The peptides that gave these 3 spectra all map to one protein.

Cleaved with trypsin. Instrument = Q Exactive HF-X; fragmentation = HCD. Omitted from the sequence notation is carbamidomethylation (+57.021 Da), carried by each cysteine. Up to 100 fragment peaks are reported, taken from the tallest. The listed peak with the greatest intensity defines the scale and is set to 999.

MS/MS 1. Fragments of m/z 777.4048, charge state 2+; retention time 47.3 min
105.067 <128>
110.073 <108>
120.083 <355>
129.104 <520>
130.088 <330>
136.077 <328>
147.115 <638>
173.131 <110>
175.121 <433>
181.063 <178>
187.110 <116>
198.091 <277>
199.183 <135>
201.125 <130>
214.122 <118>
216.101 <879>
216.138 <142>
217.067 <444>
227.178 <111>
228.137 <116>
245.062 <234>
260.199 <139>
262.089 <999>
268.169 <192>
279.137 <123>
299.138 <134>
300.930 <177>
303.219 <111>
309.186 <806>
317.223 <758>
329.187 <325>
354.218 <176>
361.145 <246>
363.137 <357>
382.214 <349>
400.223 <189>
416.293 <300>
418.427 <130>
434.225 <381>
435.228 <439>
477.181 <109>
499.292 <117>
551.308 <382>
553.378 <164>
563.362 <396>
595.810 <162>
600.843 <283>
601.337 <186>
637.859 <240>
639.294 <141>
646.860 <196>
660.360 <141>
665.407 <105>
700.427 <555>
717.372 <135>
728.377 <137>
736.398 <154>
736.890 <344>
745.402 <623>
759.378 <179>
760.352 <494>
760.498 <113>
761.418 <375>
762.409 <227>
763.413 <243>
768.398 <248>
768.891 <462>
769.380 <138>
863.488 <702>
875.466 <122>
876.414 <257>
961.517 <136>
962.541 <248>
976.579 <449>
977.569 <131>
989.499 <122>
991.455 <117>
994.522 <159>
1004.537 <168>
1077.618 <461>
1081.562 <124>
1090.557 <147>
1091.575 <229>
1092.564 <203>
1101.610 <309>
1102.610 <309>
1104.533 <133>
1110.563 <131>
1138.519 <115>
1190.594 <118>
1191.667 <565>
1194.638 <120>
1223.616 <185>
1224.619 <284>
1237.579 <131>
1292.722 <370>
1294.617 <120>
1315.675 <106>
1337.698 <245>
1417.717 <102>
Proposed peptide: M[+15.9949]NTNTLYHFVGIK (99%)
Marked peaks:
- 110.073: imm H
- 120.083: imm F
- 129.104: y1-H2O
- 130.088: y1-NH3
- 136.077: imm Y
- 147.115: y1
- 198.091: b2-CH4SO
- 245.062: b2-NH3
- 260.199: y2
- 262.089: b2
- 299.138: b3-CH4SO
- 317.223: y3
- 329.187: internal NTL
- 363.137: b3
- 416.293: y4
- 477.181: b4
- 563.362: y5
- 637.859: y11-H2O++
- 639.294: b11-NH3++
- 646.860: y11++
- 700.427: y6
- 745.402: precursor-CH4SO++
- 768.398: precursor-H2O++
- 768.891: precursor-NH3++
- 863.488: y7
- 976.579: y8
- 991.455: b8
- 1077.618: y9
- 1138.519: b9
- 1191.667: y10
- 1237.579: b10
- 1292.722: y11
- 1294.617: b11

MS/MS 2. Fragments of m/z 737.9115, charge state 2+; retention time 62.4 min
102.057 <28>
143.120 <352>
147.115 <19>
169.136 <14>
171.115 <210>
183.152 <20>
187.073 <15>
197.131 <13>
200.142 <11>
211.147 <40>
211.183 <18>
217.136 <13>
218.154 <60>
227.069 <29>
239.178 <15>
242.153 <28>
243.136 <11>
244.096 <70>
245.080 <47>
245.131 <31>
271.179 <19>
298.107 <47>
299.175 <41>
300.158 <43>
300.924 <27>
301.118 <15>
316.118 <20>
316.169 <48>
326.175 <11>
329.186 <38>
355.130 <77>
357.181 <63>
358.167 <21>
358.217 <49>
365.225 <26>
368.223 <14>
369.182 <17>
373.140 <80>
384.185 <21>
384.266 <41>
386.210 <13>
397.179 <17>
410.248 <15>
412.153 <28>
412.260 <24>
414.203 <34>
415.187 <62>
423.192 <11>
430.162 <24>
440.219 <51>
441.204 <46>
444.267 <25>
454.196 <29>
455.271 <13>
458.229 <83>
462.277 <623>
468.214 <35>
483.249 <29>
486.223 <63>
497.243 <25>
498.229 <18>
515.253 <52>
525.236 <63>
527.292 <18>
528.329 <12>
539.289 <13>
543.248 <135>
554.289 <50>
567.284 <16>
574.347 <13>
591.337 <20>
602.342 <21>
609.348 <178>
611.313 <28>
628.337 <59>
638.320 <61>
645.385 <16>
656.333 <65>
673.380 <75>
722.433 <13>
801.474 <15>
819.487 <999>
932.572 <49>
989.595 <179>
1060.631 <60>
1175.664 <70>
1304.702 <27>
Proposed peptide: GIEDAGIPIFPFAK (99%)
Marked peaks:
- 102.057: imm E
- 143.120: a2
- 147.115: y1
- 171.115: b2
- 183.152: internal IP-CO
- 187.073: internal DA
- 200.142: y2-H2O
- 211.147: internal IP
- 217.136: internal FP-CO
- 218.154: y2
- 227.069: internal ED-H2O
- 242.153: internal AGI
- 243.136: internal IE
- 244.096: internal DAG
- 245.080: internal ED
- 245.131: internal FP
- 298.107: internal EDA-H2O
- 300.158: b3
- 316.118: internal EDA
- 316.169: internal PFA
- 357.181: internal DAGI
- 358.167: internal IED
- 358.217: internal PIF
- 365.225: y3
- 373.140: internal EDAG
- 397.179: b4-H2O
- 410.248: y7++
- 415.187: b4
- 444.267: y4-H2O
- 455.271: internal PIFP
- 458.229: a5
- 462.277: y4
- 468.214: b5-H2O
- 486.223: b5
- 515.253: a6
- 525.236: b6-H2O
- 543.248: b6
- 602.342: internal PIFPF
- 609.348: y5
- 628.337: a7
- 638.320: b7-H2O
- 656.333: b7
- 673.380: internal PIFPFA
- 722.433: y6
- 819.487: y7
- 932.572: y8
- 989.595: y9
- 1060.631: y10
- 1175.664: y11
- 1304.702: y12

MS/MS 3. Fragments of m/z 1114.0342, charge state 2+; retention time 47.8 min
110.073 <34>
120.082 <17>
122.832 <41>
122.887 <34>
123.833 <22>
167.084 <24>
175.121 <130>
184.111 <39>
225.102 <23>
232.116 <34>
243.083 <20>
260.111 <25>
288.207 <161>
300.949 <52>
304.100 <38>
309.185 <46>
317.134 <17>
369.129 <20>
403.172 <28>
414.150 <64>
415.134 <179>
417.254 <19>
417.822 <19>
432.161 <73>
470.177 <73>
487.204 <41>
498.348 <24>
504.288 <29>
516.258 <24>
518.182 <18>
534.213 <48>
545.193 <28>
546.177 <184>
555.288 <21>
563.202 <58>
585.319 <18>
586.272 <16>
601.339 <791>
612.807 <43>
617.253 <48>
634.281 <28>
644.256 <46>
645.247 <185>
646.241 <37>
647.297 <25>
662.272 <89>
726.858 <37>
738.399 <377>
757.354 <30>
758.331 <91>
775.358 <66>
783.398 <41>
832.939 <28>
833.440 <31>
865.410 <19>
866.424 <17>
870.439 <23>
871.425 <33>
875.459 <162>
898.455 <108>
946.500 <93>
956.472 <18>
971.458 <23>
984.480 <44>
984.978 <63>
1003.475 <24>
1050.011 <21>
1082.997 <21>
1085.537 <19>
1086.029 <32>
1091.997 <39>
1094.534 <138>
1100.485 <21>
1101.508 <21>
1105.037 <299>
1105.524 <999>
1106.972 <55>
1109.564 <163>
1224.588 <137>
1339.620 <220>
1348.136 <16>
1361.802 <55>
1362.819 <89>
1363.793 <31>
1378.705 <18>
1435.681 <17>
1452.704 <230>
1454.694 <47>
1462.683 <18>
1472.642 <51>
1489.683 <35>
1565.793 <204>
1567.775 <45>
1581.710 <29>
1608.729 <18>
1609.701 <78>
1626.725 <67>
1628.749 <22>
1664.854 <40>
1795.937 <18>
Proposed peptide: QMGDMVIIDDYAHHPSEIR (99%)
Marked peaks:
- 110.073: imm H
- 175.121: y1
- 232.116: a2
- 243.083: b2-NH3
- 260.111: b2
- 288.207: y2
- 304.100: internal MGD
- 317.134: b3
- 403.172: internal GDMV
- 414.150: b4-H2O
- 415.134: b4-NH3
- 417.254: y3
- 432.161: b4
- 487.204: internal DYAH
- 504.288: y4
- 545.193: b5-H2O
- 546.177: b5-NH3
- 555.288: y9++
- 563.202: b5
- 601.339: y5
- 634.281: a6
- 644.256: b6-H2O
- 645.247: b6-NH3
- 662.272: b6
- 726.858: y12++
- 738.399: y6
- 757.354: b7-H2O
- 758.331: b7-NH3
- 775.358: b7
- 783.398: y13++
- 832.939: y14++
- 833.440: y14++ isotope
- 870.439: b8-H2O
- 871.425: b8-NH3
- 875.459: y7
- 898.455: y15++
- 946.500: y8
- 984.480: y17++
- 984.978: y17++ isotope
- 1003.475: b9
- 1050.011: y18++
- 1100.485: b10-H2O
- 1105.037: precursor-H2O++
- 1105.524: precursor-NH3++
- 1109.564: y9
- 1224.588: y10
- 1339.620: y11
- 1435.681: y12-NH3
- 1452.704: y12
- 1472.642: b13-NH3
- 1565.793: y13
- 1608.729: b14-H2O
- 1609.701: b14-NH3
- 1626.725: b14
- 1664.854: y14

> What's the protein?
UDP-N-acetylmuramate--L-alanine ligase (murC, A0AAW8RB66, Carnobacterium divergens).

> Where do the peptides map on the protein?
MNTNTLYHFVGIK (1-13), GIEDAGIPIFPFAK (45-58), QMGDMVIIDDYAHHPSEIR (306-324).

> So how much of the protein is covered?
Coverage: 46 of 443 residues, 10%.